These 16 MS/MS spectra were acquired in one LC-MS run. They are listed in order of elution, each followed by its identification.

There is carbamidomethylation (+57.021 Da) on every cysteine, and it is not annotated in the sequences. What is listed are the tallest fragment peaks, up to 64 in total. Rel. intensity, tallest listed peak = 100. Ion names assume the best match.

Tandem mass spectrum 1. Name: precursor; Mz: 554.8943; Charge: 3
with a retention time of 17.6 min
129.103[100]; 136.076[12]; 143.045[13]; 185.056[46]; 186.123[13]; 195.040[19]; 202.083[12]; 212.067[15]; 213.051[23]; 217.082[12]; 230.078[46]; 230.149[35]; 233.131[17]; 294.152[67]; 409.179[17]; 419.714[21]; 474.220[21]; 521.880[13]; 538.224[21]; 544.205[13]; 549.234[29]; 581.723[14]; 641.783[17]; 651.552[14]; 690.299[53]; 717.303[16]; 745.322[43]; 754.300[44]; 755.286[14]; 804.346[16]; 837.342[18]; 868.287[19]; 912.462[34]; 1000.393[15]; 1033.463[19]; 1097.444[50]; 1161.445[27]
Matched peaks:
| m/z | ion |
|---|---|
| 129.103 | y1-H2O |
| 136.076 | Imm-Y |
| 202.083 | a2 |
| 212.067 | b2-H2O |
| 213.051 | b2-NH3 |
| 230.078 | b2 |
| 294.152 | y2 |
| 409.179 | y3 |
| 538.224 | y4 |
| 690.299 | y6-CH4SO |
| 717.303 | y12^2 |
| 745.322 | b7-NH3 |
| 754.300 | y6 |
| 837.342 | y7-CH4SO |
| 1161.445 | y9 |
What it could be:
1. DNSGKPYM(ox)SEEDM(ox)K - good, 90%
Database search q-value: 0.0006
Order taken from the database: D1-N2, S3-K5, P6-M8, S9-E10, M13-K14

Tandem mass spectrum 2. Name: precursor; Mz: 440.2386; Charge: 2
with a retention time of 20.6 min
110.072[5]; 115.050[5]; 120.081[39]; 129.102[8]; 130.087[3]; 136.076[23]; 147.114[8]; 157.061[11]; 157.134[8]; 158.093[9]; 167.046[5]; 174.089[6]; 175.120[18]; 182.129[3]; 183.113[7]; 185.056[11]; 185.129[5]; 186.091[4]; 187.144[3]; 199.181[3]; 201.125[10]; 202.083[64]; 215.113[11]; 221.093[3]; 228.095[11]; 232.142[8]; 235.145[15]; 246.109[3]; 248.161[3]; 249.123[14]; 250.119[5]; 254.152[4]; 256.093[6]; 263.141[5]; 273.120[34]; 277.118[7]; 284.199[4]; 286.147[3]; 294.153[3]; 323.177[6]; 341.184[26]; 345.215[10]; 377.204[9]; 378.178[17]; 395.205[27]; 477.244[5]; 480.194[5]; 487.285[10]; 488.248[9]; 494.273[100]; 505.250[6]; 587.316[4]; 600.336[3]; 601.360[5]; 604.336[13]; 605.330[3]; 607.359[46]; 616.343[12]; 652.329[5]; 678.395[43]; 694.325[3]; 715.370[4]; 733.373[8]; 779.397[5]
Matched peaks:
| m/z | ion |
|---|---|
| 136.076 | Imm-Y |
| 157.134 | internal-AI-CO |
| 158.093 | y1-NH3 |
| 174.089 | a2 |
| 175.120 | y1 |
| 185.056 | b2-NH3 |
| 185.129 | internal-AI |
| 202.083 | b2 |
| 215.113 | y2-NH3 |
| 221.093 | internal-YG |
| 232.142 | y2 |
| 235.145 | internal-VY-CO |
| 256.093 | b3-NH3 |
| 263.141 | internal-VY |
| 273.120 | b3 |
| 284.199 | internal-AIV |
| 378.178 | y3-NH3 |
| 395.205 | y3 |
| 477.244 | y4-NH3 |
| 494.273 | y4 |
| 607.359 | y5 |
| 678.395 | y6 |
What it could be:
1. SNAIVYGR - firm, 99%
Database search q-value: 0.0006
Order taken from the database: S1-N2

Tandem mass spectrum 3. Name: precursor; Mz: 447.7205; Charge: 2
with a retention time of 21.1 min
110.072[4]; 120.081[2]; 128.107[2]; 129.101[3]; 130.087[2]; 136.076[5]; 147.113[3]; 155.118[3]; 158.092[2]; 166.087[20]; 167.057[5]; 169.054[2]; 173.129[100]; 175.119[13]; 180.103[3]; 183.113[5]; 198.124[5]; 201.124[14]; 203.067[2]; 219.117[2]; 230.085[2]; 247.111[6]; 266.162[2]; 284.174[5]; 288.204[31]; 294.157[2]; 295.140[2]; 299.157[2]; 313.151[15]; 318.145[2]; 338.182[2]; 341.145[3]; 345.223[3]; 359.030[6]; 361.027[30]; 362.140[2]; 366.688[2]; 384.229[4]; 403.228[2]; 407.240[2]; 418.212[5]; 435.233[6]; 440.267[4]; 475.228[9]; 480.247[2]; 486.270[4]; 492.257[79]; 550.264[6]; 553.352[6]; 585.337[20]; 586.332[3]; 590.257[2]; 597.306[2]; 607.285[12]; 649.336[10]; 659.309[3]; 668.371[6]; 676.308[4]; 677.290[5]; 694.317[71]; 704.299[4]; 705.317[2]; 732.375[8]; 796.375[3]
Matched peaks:
| m/z | ion |
|---|---|
| 136.076 | Imm-Y |
| 158.092 | y1-NH3 |
| 173.129 | a2 |
| 175.119 | y1 |
| 183.113 | b2-H2O |
| 201.124 | b2 |
| 203.067 | internal-SD |
| 295.140 | y5-H2O^2 |
| 318.145 | internal-GPY |
| 338.182 | y2 |
| 418.212 | y3-NH3 |
| 435.233 | y3 |
| 475.228 | y4-NH3 |
| 492.257 | y4 |
| 590.257 | y5-NH3 |
| 607.285 | y5 |
| 676.308 | y6-H2O |
| 677.290 | y6-NH3 |
| 694.317 | y6 |
What it could be:
1. SLSDGPYR - firm, 99%
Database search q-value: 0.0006
Order taken from the database: S1-L2

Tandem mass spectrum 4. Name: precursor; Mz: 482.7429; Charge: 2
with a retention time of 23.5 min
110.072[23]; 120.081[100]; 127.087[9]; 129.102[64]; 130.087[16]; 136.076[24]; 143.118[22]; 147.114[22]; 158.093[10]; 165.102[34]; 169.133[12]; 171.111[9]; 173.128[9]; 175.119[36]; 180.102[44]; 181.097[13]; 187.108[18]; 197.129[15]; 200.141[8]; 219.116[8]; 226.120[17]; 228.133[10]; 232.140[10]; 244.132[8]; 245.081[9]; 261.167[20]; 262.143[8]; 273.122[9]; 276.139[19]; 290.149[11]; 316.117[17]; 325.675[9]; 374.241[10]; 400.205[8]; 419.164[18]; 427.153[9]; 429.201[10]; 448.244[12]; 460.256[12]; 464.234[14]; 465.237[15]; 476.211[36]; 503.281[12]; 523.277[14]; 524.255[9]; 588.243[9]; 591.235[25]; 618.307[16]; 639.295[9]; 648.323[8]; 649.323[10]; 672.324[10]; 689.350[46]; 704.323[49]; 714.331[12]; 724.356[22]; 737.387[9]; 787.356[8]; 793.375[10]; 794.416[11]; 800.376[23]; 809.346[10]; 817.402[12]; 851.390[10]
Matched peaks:
| m/z | ion |
|---|---|
| 120.081 | Imm-F |
| 129.102 | y1-H2O |
| 130.087 | y1-NH3 |
| 147.114 | y1 |
| 244.132 | y2-NH3 |
| 276.139 | b2 |
| 374.241 | y3 |
| 400.205 | y7-H2O^2 |
| 503.281 | y4 |
| 591.235 | b5 |
| 618.307 | y5 |
| 672.324 | y6-NH3 |
| 689.350 | y6 |
| 704.323 | b6 |
| 800.376 | y7-NH3 |
| 817.402 | y7 |
What it could be:
1. FQADELNK - firm, 99%
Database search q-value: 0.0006
Order taken from the database: none

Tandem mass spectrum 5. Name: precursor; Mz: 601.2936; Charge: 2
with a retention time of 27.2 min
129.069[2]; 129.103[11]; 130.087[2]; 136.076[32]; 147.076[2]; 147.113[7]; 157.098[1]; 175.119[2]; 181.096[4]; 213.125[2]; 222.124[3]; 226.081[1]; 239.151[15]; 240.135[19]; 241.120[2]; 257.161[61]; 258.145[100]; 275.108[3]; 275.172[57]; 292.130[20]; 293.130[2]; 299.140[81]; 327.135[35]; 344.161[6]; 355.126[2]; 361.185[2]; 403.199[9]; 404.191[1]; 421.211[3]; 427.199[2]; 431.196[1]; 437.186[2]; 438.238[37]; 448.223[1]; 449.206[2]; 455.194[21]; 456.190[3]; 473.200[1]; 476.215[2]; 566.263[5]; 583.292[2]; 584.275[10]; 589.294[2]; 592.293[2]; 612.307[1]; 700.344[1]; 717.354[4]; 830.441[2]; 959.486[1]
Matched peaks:
| m/z | ion |
|---|---|
| 175.119 | y1 |
| 226.081 | b2-NH3 |
| 344.161 | a3 |
| 355.126 | b3-NH3 |
| 361.185 | y3 |
| 476.215 | y4 |
| 589.294 | y5 |
| 592.293 | parent-H2O^2 |
| 717.354 | y6 |
| 830.441 | y7 |
| 959.486 | y8 |
What it could be:
1. QNEIQLDADR - good, 90%
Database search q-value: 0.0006
Order taken from the database: Q1-N2, A8-D9

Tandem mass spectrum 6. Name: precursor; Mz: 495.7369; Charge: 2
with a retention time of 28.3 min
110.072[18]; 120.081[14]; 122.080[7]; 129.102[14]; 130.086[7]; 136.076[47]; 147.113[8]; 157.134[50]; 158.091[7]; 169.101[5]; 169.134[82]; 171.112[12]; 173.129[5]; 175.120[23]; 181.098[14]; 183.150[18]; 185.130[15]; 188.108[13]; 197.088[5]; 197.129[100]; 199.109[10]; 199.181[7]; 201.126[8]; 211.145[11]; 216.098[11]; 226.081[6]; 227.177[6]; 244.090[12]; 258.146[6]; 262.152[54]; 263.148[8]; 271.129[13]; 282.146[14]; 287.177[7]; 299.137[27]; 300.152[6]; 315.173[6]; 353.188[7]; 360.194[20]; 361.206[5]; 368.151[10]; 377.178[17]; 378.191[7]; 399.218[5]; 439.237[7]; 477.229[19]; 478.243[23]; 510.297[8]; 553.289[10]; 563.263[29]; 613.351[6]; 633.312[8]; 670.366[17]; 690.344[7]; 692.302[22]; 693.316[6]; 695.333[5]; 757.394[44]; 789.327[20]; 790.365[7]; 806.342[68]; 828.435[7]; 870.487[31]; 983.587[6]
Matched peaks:
| m/z | ion |
|---|---|
| 157.134 | a2 |
| 158.091 | y1-NH3 |
| 175.120 | y1 |
| 185.130 | b2 |
| 262.152 | y2 |
| 282.146 | b3-NH3 |
| 377.178 | y3 |
| 563.263 | y4 |
| 692.302 | y5 |
| 789.327 | y6-NH3 |
| 806.342 | y6 |
What it could be:
1. ALNEWDSR - firm, 99%
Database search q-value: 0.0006
Order taken from the database: A1-L2

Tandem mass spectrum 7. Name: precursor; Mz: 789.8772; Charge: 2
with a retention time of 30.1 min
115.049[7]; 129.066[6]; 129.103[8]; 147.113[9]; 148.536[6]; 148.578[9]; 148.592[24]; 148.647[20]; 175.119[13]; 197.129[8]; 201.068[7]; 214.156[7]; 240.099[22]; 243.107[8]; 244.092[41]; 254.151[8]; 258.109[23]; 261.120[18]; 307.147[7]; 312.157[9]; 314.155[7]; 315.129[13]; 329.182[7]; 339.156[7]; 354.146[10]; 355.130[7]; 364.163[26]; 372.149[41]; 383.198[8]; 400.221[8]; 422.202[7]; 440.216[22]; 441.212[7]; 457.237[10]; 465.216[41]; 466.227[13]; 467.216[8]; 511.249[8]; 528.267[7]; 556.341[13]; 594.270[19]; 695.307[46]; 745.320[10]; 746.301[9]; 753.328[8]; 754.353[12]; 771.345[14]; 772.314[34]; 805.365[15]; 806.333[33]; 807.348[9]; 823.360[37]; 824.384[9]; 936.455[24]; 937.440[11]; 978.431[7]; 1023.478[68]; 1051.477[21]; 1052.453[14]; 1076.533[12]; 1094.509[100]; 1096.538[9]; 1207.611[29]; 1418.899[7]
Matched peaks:
| m/z | ion |
|---|---|
| 115.049 | b2 |
| 129.103 | y1-H2O |
| 147.113 | y1 |
| 240.099 | internal-EQ-H2O |
| 244.092 | b3 |
| 258.109 | internal-EQ |
| 307.147 | y2 |
| 315.129 | internal-GEQ |
| 329.182 | internal-SIQ |
| 354.146 | b4-H2O |
| 355.130 | b4-NH3 |
| 364.163 | y3 |
| 372.149 | b4 |
| 400.221 | internal-QIAS |
| 465.216 | y4 |
| 467.216 | b5-H2O |
| 695.307 | y6 |
| 805.365 | y7-H2O |
| 806.333 | y7-NH3 |
| 823.360 | y7 |
| 936.455 | y8 |
| 1023.478 | y9 |
| 1094.509 | y10 |
| 1096.538 | b11-H2O |
| 1207.611 | y11 |
What it could be:
1. GGEQIASIQTETGCK - firm, 99%
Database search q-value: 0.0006
Order taken from the database: T10-E11

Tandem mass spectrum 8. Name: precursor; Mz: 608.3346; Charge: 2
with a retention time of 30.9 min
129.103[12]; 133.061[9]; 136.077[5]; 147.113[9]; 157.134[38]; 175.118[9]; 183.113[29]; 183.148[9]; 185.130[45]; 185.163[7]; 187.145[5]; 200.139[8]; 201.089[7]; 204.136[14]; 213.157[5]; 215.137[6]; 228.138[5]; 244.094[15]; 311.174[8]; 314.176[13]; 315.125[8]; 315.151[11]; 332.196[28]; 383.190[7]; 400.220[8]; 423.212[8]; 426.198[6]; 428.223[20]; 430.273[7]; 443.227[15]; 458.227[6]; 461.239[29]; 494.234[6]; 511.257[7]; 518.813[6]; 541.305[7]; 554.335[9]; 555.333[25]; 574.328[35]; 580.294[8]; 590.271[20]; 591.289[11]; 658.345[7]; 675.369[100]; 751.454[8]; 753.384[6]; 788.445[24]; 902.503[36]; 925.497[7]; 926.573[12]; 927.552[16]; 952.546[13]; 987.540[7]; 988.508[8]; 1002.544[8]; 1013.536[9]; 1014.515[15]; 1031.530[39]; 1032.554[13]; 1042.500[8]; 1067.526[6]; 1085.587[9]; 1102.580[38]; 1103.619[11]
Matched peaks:
| m/z | ion |
|---|---|
| 129.103 | y1-H2O |
| 147.113 | y1 |
| 157.134 | a2 |
| 185.130 | b2 |
| 200.139 | internal-NI-CO |
| 201.089 | internal-AE |
| 204.136 | y2 |
| 228.138 | internal-NI |
| 244.094 | internal-EN |
| 314.176 | b3 |
| 332.196 | y3 |
| 400.220 | a4 |
| 428.223 | b4 |
| 443.227 | y4-H2O |
| 458.227 | internal-ENIT |
| 461.239 | y4 |
| 541.305 | b5 |
| 574.328 | y5 |
| 658.345 | y6-NH3 |
| 675.369 | y6 |
| 788.445 | y7 |
| 902.503 | y8 |
| 1013.536 | y9-H2O |
| 1014.515 | y9-NH3 |
| 1031.530 | y9 |
| 1102.580 | y10 |
What it could be:
1. IAENITLEQGK - firm, 99%
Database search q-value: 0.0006
Order taken from the database: none

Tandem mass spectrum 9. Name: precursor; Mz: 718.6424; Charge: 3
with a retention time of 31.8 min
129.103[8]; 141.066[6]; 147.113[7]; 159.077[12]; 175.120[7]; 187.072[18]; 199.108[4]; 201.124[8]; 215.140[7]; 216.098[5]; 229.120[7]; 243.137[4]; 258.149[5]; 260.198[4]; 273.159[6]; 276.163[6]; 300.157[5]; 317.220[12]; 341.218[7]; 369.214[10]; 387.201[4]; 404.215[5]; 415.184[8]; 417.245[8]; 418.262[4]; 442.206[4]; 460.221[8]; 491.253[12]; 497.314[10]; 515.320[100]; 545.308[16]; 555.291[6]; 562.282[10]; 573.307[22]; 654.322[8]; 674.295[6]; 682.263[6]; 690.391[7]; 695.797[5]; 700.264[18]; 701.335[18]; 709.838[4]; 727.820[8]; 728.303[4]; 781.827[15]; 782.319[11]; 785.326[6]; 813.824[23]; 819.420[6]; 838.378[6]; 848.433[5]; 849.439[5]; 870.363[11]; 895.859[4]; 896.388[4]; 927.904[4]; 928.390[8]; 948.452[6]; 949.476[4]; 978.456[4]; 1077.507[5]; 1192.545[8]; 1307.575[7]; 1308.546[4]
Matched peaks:
| m/z | ion |
|---|---|
| 129.103 | y1-H2O |
| 147.113 | y1 |
| 159.077 | a2 |
| 187.072 | b2 |
| 258.149 | y2-H2O |
| 300.157 | b3 |
| 404.215 | y3 |
| 415.184 | b4 |
| 491.253 | y4 |
| 562.282 | y5 |
| 690.391 | y6 |
| 781.827 | y14-CH4SO^2 |
| 785.326 | y13^2 |
| 813.824 | y14^2 |
| 819.420 | y7 |
| 870.363 | y15^2 |
| 948.452 | y8 |
| 1077.507 | y9 |
| 1192.545 | y10 |
| 1307.575 | y11 |
What it could be:
1. GELDLGDM(ox)DDEEEKASQEK - firm, 99%
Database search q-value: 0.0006
Order taken from the database: G1-E2, D7-M8, Q17-E18

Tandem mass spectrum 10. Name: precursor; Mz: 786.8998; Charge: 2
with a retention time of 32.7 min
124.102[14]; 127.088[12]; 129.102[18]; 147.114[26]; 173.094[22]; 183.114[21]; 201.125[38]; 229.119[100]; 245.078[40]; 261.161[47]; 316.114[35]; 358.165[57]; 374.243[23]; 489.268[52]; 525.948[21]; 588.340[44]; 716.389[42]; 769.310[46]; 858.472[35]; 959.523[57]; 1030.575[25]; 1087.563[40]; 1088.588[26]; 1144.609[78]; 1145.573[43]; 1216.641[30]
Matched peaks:
| m/z | ion |
|---|---|
| 129.102 | y1-H2O |
| 147.114 | y1 |
| 173.094 | internal-AT |
| 201.125 | a2 |
| 229.119 | b2 |
| 245.078 | internal-DE |
| 261.161 | y2 |
| 316.114 | internal-DEA |
| 358.165 | b3 |
| 374.243 | y3 |
| 489.268 | y4 |
| 588.340 | y5 |
| 716.389 | y6 |
| 858.472 | y8 |
| 959.523 | y9 |
| 1030.575 | y10 |
| 1087.563 | y11 |
| 1144.609 | y12 |
What it could be:
1. LDEAGGATAAQVDINK - firm, 99%
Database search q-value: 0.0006
Order taken from the database: L1-D2

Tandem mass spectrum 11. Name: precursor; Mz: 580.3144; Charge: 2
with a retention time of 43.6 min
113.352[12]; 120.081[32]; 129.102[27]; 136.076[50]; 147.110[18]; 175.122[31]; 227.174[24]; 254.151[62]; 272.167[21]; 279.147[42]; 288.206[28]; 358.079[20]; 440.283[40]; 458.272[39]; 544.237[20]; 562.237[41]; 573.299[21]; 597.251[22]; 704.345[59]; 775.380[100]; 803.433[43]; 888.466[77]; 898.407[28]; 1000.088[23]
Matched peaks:
| m/z | ion |
|---|---|
| 175.122 | y1 |
| 254.151 | b3-H2O |
| 272.167 | y2 |
| 458.272 | y4 |
| 573.299 | y5 |
| 704.345 | y6 |
| 775.380 | y7 |
| 888.466 | b9 |
What it could be:
1. ATVLAMDSVPR - firm, 99%
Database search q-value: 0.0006
Order taken from the database: A1-L4, S8-V9

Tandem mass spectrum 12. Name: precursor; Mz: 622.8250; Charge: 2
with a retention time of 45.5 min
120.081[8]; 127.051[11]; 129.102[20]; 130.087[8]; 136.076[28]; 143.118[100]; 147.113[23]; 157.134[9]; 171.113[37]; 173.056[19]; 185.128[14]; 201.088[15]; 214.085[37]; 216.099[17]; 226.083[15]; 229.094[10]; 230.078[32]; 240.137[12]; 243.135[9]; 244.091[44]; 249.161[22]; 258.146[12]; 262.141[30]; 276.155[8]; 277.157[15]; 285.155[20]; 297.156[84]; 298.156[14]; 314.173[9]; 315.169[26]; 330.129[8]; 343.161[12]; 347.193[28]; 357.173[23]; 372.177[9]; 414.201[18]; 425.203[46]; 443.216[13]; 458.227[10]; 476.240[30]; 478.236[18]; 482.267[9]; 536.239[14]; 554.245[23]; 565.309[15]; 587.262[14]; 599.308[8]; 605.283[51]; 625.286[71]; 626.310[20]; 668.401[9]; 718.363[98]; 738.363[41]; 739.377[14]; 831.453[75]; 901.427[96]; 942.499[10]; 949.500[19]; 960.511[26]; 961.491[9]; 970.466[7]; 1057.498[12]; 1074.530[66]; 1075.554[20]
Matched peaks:
| m/z | ion |
|---|---|
| 129.102 | y1-H2O |
| 130.087 | y1-NH3 |
| 143.118 | a2 |
| 147.113 | y1 |
| 171.113 | b2 |
| 258.146 | y2-H2O |
| 276.155 | y2 |
| 285.155 | b3 |
| 330.129 | internal-EEA |
| 343.161 | internal-VNE |
| 347.193 | y3 |
| 372.177 | internal-LEE |
| 414.201 | b4 |
| 443.216 | internal-LEEA |
| 458.227 | y4-H2O |
| 476.240 | y4 |
| 587.262 | y5-H2O |
| 605.283 | y5 |
| 718.363 | y6 |
| 831.453 | y7 |
| 1057.498 | y9-NH3 |
| 1074.530 | y9 |
What it could be:
1. AVNEILEEAEK - firm, 99%
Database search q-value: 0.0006
Order taken from the database: A1-V2

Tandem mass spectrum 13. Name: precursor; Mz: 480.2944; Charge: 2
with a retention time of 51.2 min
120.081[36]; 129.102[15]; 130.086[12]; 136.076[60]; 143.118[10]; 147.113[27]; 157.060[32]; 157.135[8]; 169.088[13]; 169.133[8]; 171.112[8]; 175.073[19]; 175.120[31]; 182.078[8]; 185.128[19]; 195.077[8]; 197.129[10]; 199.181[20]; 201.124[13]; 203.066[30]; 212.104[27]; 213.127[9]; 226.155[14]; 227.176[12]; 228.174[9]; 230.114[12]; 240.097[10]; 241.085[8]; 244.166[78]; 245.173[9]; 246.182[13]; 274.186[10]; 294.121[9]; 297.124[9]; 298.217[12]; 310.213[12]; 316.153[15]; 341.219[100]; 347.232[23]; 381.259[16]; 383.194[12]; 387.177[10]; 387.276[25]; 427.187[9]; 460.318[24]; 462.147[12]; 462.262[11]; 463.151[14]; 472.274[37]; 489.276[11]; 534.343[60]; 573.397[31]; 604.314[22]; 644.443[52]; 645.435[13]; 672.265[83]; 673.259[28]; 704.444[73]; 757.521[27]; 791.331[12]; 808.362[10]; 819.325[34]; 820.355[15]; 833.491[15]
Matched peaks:
| m/z | ion |
|---|---|
| 129.102 | y1-H2O |
| 130.086 | y1-NH3 |
| 147.113 | y1 |
| 175.073 | a2 |
| 203.066 | b2 |
| 246.182 | y2 |
| 316.153 | b3 |
| 347.232 | y3 |
| 460.318 | y4 |
| 573.397 | y5 |
| 644.443 | y6 |
| 757.521 | y7 |
What it could be:
1. SDLALLTVK - firm, 99%
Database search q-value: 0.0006
Order taken from the database: S1-D2

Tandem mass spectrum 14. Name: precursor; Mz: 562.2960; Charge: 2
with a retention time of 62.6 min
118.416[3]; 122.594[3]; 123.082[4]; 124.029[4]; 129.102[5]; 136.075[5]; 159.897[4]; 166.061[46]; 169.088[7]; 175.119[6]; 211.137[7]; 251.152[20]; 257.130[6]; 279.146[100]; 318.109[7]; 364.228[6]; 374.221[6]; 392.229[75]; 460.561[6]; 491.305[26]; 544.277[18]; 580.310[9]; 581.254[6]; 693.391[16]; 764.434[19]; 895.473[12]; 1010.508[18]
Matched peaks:
| m/z | ion |
|---|---|
| 136.075 | Imm-Y |
| 175.119 | y1 |
| 318.109 | internal-DMA |
| 544.277 | b5 |
| 580.310 | y4 |
| 693.391 | y5 |
| 764.434 | y6 |
| 895.473 | y7 |
| 1010.508 | y8 |
What it could be:
1. IDMALEYIR - firm, 99%
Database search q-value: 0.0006
Order taken from the database: E6-I8

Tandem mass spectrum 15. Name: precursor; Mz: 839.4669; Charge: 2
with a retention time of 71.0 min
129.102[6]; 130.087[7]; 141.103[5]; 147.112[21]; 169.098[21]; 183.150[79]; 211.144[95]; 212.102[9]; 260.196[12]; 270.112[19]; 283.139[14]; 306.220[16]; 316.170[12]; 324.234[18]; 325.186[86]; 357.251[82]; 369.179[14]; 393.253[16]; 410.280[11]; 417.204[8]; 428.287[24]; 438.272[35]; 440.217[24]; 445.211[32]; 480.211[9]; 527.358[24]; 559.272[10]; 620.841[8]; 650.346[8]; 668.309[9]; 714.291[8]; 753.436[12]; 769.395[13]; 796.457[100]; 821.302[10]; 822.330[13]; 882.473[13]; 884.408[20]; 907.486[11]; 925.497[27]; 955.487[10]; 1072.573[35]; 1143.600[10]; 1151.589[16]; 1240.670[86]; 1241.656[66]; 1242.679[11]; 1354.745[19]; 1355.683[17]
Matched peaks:
| m/z | ion |
|---|---|
| 129.102 | y1-H2O |
| 130.087 | y1-NH3 |
| 141.103 | internal-PA-CO |
| 147.112 | y1 |
| 169.098 | internal-PA |
| 183.150 | a2 |
| 211.144 | b2 |
| 212.102 | internal-NP |
| 260.196 | y2 |
| 270.112 | internal-PGD |
| 283.139 | internal-NPA |
| 306.220 | b3-H2O |
| 324.234 | b3 |
| 325.186 | internal-PLN |
| 357.251 | y3 |
| 369.179 | internal-PGDV |
| 428.287 | y4 |
| 438.272 | b4 |
| 440.217 | internal-PGDVA |
| 445.211 | internal-PAFE |
| 527.358 | y5 |
| 620.841 | y12^2 |
| 753.436 | b7 |
| 796.457 | y8 |
| 882.473 | b8 |
| 907.486 | y9-H2O |
| 925.497 | y9 |
| 1072.573 | y10 |
| 1143.600 | y11 |
| 1151.589 | b11 |
| 1240.670 | y12 |
What it could be:
1. IPLNPAFEPGDVAPLK - firm, 99%
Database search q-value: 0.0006
Order taken from the database: I1-P2, P9-D11

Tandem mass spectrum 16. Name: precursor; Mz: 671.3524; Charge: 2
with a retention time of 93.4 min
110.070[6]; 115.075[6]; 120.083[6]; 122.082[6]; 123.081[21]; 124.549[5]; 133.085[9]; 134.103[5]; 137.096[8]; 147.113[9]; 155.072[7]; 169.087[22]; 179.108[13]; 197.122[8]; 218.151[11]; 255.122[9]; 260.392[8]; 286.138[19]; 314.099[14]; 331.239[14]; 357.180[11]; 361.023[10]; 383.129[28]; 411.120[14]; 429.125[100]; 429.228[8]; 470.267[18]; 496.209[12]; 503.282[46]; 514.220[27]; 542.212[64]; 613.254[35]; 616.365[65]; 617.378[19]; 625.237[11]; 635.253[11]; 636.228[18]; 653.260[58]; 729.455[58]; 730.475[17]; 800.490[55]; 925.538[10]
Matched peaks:
| m/z | ion |
|---|---|
| 147.113 | y1 |
| 218.151 | y2 |
| 286.138 | internal-LGD |
| 314.099 | b3 |
| 331.239 | y3 |
| 357.180 | internal-GDLA |
| 411.120 | b4-H2O |
| 429.125 | b4 |
| 429.228 | y4-NH3 |
| 503.282 | y5 |
| 514.220 | a5 |
| 542.212 | b5 |
| 613.254 | b6 |
| 616.365 | y6 |
| 729.455 | y7 |
| 800.490 | y8 |
What it could be:
1. (pyro)-QSDDLAILGDLAK - firm, 99%
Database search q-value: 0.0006
Order taken from the database: Q1-D3, G9-D10

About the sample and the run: Metaproteomic profiling of the symbiont-bearing trophosome of a methane-seep tubeworm, integrated with symbiont genome and holobiont transcriptome data, to study host-symbiont interdependence. Trophosome tissue from three individuals served as replicates; there are no experimental treatment groups. Digestion: trypsin. Recorded on LTQ Orbitrap.